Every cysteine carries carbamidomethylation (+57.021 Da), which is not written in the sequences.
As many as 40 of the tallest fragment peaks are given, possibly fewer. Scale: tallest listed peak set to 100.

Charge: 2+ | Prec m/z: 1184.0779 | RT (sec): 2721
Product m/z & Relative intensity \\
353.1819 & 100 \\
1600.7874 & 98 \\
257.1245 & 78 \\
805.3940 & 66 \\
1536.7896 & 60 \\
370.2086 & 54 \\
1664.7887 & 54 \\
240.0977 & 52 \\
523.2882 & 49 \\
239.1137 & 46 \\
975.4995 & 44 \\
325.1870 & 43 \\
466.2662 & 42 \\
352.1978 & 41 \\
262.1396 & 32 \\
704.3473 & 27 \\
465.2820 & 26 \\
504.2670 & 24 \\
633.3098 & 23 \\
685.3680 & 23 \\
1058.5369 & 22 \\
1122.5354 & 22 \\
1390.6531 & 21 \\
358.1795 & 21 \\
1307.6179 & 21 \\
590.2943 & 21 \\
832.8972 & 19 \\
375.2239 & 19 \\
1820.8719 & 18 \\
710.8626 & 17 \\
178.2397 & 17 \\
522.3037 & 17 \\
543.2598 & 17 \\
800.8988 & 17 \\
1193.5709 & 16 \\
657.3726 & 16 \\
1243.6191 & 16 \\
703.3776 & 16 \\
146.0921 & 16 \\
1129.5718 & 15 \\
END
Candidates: {"QQILGYPLM[+15.9949]NAM[+15.9949]GITAEEIDK": "99%"}
Mods: oxidation on M9 and oxidation on M12
Monoisotopic mass: 2366.1498 Da
Mass error: -3.6 ppm
Explained intensity: 86%
Backbone bonds with an ion: 13 of 20
Precursor neutral mass: 2366.141 Da
Order taken from the database: L4-Y6, P7-M9, G13-I14, D20-K21
Peak labels: 239.1137 -> b2-H2O, 240.0977 -> b2-NH3, 257.1245 -> b2, 262.1396 -> y2, 352.1978 -> b3-H2O, 353.1819 -> b3-NH3, 358.1795 -> int PLM[+15.9949], 370.2086 -> b3, 375.2239 -> y3, 465.2820 -> b4-H2O, 466.2662 -> b4-NH3, 504.2670 -> y4, 522.3037 -> b5-H2O, 523.2882 -> b5-NH3, 543.2598 -> int PLM[+15.9949]NA, 633.3098 -> y5, 685.3680 -> b6-H2O, 703.3776 -> b6, 704.3473 -> y6, 800.8988 -> y15-CH4SO++, 805.3940 -> y7, 832.8972 -> y15++, 975.4995 -> y9, 1058.5369 -> y10-CH4SO, 1122.5354 -> y10, 1129.5718 -> y11-CH4SO, 1193.5709 -> y11, 1243.6191 -> y12-CH4SO, 1307.6179 -> y12, 1390.6531 -> y13-CH4SO, 1600.7874 -> y15-CH4SO, 1664.7887 -> y15, 1820.8719 -> y17-CH4SO

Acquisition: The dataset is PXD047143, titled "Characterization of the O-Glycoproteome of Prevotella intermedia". The sample is from Prevotella intermedia ATCC 25611 = DSM 20706. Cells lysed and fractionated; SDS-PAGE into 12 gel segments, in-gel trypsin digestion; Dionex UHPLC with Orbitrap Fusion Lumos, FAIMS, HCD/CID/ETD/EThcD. Recorded for this sample: strain: ATCC 25611. The sample was digested using trypsin. How were the spectra acquired? On Orbitrap Fusion Lumos, using HCD.